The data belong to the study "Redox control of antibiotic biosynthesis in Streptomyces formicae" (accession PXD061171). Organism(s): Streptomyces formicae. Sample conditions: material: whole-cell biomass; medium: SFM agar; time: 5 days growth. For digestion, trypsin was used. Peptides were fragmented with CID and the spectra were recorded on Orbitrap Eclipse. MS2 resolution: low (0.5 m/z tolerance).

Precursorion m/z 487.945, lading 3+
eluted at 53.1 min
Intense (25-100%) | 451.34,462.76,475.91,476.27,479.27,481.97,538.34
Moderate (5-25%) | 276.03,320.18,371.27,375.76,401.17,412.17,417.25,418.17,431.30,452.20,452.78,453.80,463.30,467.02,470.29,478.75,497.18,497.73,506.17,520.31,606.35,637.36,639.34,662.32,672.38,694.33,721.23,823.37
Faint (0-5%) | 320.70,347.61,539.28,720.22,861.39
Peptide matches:
1. (tmtpro)-FNAGETSK(tmtpro), 99%
Mods: a TMTpro tag on the N-terminus and a TMTpro tag on K8; Chemical formula: C52[13C]14H106N12[15N]4O20; Monoisotopic mass: 1460.8120 Da; Intensity explained: 46%; Bonds covered: 5 of 7; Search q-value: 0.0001; Taxon: Streptomyces formicae; Precursor neutral mass: 1460.813 Da
What each peak is: 320.18 = y3++, 347.61 = b4++, 375.76 = y4-H2O++, 412.17 = b5++, 451.34 = y1+, 462.76 = b6++, 481.97 = precursor-H2O+++, 506.17 = b7++ or y7++, 520.31 = y2-H2O+, 538.34 = y2+, 539.28 = y2+ M+1, 637.36 = b3+, 639.34 = y3+, 694.33 = b4+, 823.37 = b5+